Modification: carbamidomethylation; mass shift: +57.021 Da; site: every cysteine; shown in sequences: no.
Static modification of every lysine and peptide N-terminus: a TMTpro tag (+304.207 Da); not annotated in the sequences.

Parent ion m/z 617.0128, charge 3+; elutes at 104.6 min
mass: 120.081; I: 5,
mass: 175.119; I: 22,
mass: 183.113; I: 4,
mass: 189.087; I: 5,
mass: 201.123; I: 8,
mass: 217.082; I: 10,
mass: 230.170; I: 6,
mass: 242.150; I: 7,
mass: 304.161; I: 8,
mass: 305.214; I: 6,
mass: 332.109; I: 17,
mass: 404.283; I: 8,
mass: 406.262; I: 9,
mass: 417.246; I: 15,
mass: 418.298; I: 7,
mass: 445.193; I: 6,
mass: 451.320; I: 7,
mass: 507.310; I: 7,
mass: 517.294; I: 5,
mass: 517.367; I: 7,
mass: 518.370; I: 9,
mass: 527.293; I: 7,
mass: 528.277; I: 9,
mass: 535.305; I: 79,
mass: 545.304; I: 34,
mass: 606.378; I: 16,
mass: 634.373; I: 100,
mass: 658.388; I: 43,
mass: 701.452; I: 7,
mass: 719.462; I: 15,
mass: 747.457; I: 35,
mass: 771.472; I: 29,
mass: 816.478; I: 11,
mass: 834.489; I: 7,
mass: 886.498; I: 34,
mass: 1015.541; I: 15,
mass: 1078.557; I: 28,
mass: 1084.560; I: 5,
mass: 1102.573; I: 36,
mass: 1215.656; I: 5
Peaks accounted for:
175.119  y1 +R
304.161  y2 +E
417.246  y3 +I
545.304  y4 +Q
658.388  y5 +L
771.472  y6 +L
886.498  y7 +D
1015.541  y8 +E
1102.573  y9 +S
1215.656  y10 +L
406.262  b1 +T
535.305  b2 +E
634.373  b3 +V
747.457  b4 +L
834.489  b5 +S
1078.557  b7 +ED
527.293  y4-H2O
528.277  y4-NH3
1084.560  y9-H2O
517.294  b2-H2O
816.478  b5-H2O
507.310  a2
606.378  a3
719.462  a4
183.113  int LS-H2O
189.087  int SE-CO
201.123  int LS
217.082  int SE
242.150  int LQ
332.109  int SED
445.193  int LSED
305.214  whole tag
Assignment: TEVLSEDLLQIER [almost certain, 99%]
Modified residues: only the fixed ones; Molecular formula: C74[13C]7H138N18[15N]2O28; Theoretical neutral mass: 1848.0165 Da; Backbone bonds with an ion: 12 of 12; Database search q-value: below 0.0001; From protein: Rho GTPase-activating protein 17 (Arhgap17, Q3UIA2); Position in protein: 22-34

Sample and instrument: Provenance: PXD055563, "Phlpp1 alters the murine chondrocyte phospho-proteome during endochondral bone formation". Biological source: Mus musculus. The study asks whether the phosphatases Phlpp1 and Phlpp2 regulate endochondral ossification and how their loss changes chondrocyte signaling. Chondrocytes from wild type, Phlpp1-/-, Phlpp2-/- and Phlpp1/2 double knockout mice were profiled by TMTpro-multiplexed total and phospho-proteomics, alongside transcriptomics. Experimental condition: material: chondrocytes; extract: total protein (unenriched); fraction: 06. Protein digestion was performed with trypsin. Instrument: Orbitrap Fusion Lumos.